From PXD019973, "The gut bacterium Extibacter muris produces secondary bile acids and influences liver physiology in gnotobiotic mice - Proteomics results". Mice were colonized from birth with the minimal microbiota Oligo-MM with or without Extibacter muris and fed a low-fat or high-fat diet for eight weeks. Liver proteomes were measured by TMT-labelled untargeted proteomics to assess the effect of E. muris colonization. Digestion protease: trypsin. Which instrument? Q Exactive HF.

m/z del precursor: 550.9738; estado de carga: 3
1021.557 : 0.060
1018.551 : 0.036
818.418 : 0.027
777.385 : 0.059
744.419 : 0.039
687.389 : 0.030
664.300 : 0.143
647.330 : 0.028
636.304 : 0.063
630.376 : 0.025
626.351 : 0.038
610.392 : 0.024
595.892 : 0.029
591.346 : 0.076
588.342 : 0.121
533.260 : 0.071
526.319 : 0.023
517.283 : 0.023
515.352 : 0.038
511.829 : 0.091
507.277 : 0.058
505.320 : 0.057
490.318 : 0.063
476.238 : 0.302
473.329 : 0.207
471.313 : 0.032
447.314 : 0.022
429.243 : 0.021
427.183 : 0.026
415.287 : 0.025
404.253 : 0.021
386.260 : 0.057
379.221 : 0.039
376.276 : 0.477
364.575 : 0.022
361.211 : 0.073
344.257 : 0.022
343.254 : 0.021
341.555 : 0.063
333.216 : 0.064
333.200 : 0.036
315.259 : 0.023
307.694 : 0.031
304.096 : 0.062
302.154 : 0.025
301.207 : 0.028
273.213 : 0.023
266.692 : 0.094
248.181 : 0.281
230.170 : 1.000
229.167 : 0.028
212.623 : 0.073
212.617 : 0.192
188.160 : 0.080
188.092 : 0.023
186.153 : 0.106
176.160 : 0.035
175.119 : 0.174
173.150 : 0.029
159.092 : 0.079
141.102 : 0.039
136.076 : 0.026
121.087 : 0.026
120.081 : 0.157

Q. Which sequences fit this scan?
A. [TMT6plex]-MN[Deamidated]GMLLNDRK[TMT6plex] - secure

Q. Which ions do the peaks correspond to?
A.
* 230.170 = whole tag
* 376.276 = y1
* 476.238 = b2
* 664.300 = b4
* 588.342 = y8(2+)
* 266.692 = y2(2+)
* 361.211 = b1
* 533.260 = b3
* 333.216 = a1
* 636.304 = a4
* 304.096 = internal N[Deamidated]GM
* 777.385 = b5
* 744.419 = y4-17
* 515.352 = y2-17
* 630.376 = y3-17
* 302.154 = internal GML

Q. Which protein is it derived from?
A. Polyadenylate-binding protein 1 (Pabpc1, P29341), residues 158 to 167; it is shared, with other genes numbering 4.